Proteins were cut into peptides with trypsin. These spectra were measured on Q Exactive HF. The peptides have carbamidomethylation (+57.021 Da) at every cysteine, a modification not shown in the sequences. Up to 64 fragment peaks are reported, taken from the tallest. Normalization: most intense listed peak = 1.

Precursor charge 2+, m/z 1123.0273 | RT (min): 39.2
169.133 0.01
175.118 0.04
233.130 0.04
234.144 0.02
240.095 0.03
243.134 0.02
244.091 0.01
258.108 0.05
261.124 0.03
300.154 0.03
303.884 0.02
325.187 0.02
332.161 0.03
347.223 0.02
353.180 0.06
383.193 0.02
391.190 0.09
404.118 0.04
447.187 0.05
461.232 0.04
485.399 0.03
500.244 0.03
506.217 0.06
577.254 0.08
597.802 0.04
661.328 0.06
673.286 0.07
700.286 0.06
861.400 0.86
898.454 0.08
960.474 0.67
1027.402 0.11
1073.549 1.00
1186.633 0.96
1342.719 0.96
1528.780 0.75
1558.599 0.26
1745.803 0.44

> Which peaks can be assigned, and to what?
175.118 is y1; 240.095 is b2-H2O; 243.134 is LE internal; 244.091 is GEG internal; 258.108 is b2; 300.154 is LEG internal; 353.180 is b3-H2O; 391.190 is y3; 404.118 is EGCG internal; 506.217 is y4; 577.254 is y5; 861.400 is y8; 960.474 is y9; 1073.549 is y10; 1186.633 is y11; 1342.719 is y13; 1528.780 is y15

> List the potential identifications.
EQLEGCGEGVIIVGNLADTDR, 99%

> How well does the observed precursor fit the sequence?
A theoretical m/z of 1123.0419 puts the error at -13.0 ppm.

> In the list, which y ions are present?
y1, y3, y4, y5, y8, y9, y10, y11, y13 and y15.